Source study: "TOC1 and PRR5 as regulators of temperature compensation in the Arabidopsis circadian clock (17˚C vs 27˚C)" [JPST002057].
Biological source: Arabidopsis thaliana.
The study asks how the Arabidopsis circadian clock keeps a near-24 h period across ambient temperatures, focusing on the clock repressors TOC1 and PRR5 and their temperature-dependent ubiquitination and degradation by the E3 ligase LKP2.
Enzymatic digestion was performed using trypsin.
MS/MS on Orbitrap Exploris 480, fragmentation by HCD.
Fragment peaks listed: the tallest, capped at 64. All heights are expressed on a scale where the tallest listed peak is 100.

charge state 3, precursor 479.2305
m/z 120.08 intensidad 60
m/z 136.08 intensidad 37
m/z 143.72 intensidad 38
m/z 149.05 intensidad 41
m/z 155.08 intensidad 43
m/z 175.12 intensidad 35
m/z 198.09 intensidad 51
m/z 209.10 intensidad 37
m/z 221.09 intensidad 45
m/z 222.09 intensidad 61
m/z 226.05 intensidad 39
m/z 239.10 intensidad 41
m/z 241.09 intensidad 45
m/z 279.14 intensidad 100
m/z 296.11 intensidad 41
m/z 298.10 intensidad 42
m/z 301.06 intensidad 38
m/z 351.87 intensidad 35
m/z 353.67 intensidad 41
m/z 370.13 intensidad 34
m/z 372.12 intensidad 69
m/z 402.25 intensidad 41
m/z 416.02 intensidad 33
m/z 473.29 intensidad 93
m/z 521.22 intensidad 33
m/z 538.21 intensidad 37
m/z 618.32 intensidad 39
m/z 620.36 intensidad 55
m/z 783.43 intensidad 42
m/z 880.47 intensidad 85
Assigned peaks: 175.12 (y1); 402.25 (y3); 473.29 (y4); 620.36 (y5); 783.43 (y6); 880.47 (y7); 538.21 (b5-H2O); 120.08 (F immonium); 136.08 (Y immonium)
Peptide call: EAM[Oxidation]AHPYFAQVR
Assignment confidence: strong, 90%
Other candidates: none
PTMs: oxidation on M3
Elemental formula: C64H94N18O18S
Monoisotopic mass: 1434.6714 Da
Precursor error: -1.2 ppm
Bonds covered: 6 of 11
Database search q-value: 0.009
Neutral mass: 1434.670 Da